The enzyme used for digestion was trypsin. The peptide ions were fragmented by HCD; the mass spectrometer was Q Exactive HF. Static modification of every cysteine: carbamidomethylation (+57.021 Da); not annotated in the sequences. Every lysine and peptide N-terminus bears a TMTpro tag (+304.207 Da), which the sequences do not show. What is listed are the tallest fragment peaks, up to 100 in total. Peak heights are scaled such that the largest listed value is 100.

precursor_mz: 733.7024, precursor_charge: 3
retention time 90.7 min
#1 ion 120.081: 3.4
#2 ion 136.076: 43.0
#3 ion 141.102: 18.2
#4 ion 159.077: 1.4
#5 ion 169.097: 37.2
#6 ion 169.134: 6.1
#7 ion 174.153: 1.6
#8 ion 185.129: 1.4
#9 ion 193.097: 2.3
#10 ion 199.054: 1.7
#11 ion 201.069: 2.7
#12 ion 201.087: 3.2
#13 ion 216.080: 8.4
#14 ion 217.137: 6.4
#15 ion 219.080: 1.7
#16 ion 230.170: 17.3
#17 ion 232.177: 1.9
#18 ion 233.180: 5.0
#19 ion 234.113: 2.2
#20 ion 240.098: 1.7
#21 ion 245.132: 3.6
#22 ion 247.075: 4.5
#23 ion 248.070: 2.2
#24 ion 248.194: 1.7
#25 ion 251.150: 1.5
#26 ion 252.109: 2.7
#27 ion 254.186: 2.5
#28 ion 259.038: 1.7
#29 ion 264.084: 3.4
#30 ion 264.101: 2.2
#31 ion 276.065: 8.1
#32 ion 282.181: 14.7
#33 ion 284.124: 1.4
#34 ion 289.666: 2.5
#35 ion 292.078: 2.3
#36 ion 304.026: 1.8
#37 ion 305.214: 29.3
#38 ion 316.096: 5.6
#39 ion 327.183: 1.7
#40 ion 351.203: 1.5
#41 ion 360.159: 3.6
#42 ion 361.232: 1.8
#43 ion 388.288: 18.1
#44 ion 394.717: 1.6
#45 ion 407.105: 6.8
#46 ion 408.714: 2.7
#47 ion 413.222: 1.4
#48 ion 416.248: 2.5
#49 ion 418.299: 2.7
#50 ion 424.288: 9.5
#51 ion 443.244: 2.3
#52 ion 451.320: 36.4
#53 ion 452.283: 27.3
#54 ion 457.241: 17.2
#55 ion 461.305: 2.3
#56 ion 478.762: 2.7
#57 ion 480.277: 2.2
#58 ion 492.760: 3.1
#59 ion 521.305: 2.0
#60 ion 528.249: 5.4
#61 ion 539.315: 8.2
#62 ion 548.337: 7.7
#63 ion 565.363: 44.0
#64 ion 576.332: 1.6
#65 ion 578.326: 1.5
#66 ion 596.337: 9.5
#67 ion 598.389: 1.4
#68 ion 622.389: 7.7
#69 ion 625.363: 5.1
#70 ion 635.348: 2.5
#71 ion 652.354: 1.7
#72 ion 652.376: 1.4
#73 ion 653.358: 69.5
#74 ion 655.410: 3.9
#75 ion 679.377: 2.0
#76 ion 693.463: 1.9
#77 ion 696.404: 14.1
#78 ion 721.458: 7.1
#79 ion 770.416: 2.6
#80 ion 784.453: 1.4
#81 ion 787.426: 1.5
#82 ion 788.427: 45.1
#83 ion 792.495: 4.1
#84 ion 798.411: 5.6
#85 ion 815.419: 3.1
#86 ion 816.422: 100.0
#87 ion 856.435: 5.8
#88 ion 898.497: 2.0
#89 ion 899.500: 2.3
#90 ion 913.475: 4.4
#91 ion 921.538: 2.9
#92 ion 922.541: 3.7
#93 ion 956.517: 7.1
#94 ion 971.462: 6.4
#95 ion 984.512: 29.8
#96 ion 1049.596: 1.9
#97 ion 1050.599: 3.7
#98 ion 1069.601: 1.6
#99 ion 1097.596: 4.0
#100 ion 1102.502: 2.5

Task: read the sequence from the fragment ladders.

The precursor sits at m/z 733.7024 with charge 3+, so the neutral mass is 2198.085 Da.

y ions: C-terminus first, starting mass water plus a proton (19.018):
y1 451.320: +432.302 = K(+304.21)
y2 565.363: +114.043 = N
y3 696.404: +131.041 = M
y4 856.435: +160.031 = C(+57.02)
y5 971.462: +115.027 = D
y6 1102.502: +131.040 = M
MH+ exceeds the last y ion by 1096.59, corresponding to an unread stretch

b series (read from the N-terminus; start 1.007, a proton):
b1 452.283: +451.276 = F with the terminal +304.21
b2 539.315: +87.032 = S
b3 596.337: +57.022 = G
b4 653.358: +57.021 = G
b5 816.422: +163.064 = Y
b6 913.475: +97.053 = P
b7 984.512: +71.037 = A
b8 1097.596: +113.084 = L/I

matched_peptide = FSGGYPALMDCMNK; calculated_mass = 2198.082 Da. Note that the steps do not separate L from I.

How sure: 99%
Ions assigned:
- b5, 816.422
- b4, 653.358
- a5, 788.427
- y2, 565.363
- immonium Y, 136.076
- int. PA, 169.097
- y1, 451.320
- b7, 984.512
- cleaved tag, 305.214
- b1, 452.283
- int. PA-CO, 141.102
- int. PAL, 282.181
- y3, 696.404
- b3, 596.337
- a1, 424.288
- b2, 539.315
- int. DC, 276.065
- y2-NH3, 548.337
- a7, 956.517
- int. MDC, 407.105
- y5, 971.462
- int. LM-CO, 217.137
- y4, 856.435
- b5-H2O, 798.411
- int. PALMD, 528.249
- a4, 625.363
- int. MD, 247.075
- b6, 913.475
- b8, 1097.596
- int. LMD, 360.159
- int. LM, 245.132
- immonium F, 120.081
- int. CM-CO, 264.084
- b4-H2O, 635.348
- y6, 1102.502
- int. CM, 292.078
- int. DC-CO, 248.070
- b2-H2O, 521.305
- y3-NH3, 679.377
- int. MD-CO, 219.080
- a8, 1069.601
- b3-H2O, 578.326
- int. PALM, 413.222
- int. AL, 185.129